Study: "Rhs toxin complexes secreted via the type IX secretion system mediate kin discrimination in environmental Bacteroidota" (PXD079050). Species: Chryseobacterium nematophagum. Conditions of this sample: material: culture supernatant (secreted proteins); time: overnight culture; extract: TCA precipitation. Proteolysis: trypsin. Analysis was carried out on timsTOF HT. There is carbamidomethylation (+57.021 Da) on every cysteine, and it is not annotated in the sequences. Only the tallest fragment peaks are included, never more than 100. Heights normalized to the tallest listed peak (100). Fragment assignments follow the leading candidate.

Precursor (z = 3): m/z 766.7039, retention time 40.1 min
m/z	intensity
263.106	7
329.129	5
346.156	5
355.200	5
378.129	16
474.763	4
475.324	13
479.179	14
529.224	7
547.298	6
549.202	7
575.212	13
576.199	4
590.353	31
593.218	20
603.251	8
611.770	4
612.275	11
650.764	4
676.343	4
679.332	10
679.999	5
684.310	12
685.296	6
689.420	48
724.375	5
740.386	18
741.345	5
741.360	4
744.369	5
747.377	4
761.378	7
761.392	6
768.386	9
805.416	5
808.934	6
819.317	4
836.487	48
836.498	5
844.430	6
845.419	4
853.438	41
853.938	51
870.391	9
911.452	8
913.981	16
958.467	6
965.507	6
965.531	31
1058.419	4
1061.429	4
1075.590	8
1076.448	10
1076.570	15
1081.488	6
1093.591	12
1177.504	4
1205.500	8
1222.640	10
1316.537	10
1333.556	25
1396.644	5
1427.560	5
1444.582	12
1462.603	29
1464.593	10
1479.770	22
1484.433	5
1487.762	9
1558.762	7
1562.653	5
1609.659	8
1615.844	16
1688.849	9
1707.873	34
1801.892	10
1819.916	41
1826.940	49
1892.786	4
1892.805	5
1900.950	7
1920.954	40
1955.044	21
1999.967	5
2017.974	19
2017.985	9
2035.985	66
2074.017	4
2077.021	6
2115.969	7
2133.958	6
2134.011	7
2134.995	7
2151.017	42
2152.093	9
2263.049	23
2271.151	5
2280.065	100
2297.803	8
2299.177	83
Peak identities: 475.324: y4+ | 590.353: y5+ | 689.420: y6+ | 836.487: y7+ | 965.531: y8+ | 1093.591: y9+ | 547.298: y9++ | 1222.640: y10+ | 676.343: y11++ | 1479.770: y12+ | 740.386: y12++ | 853.438: y14++ | 1819.916: y15+ | 1920.954: y16+ | 2035.985: y17+ | 679.332: y17+++ | 2151.017: y18+ | 263.106: b2+ | 378.129: b3+ | 479.179: b4+ | 593.218: b5+ | 819.317: b7+ | 1076.448: b9+ | 1205.500: b10+ | 603.251: b10++ | 1333.556: b11+ | 1462.603: b12+ | 1609.659: b13+ | 474.763: y8-NH3++ | 1075.590: y9-H2O+ | 1076.570: y9-NH3+ | 1688.849: y14-NH3+ | 844.430: y14-H2O++ | 1801.892: y15-H2O+ | 2017.974: y17-H2O+ | 575.212: b5-H2O+ | 576.199: b5-NH3+ | 1316.537: b11-NH3+ | 1444.582: b12-H2O+ | 1892.786: b16-H2O+ | 2133.958: b18-H2O+ | 1177.504: a10+ | 355.200: internal-PEK | 741.345: internal-PEKEEQ | 853.938: y14++ iso1
Peptide call: FDDTNPEKEEQEFVDSIKK [firm, 99%]
Molecular formula: C100H152N24O38; Theoretical neutral mass: 2297.0699 Da; Mass error: +8.7 ppm; Matched intensity: 56%; Neutral mass: 2297.090 Da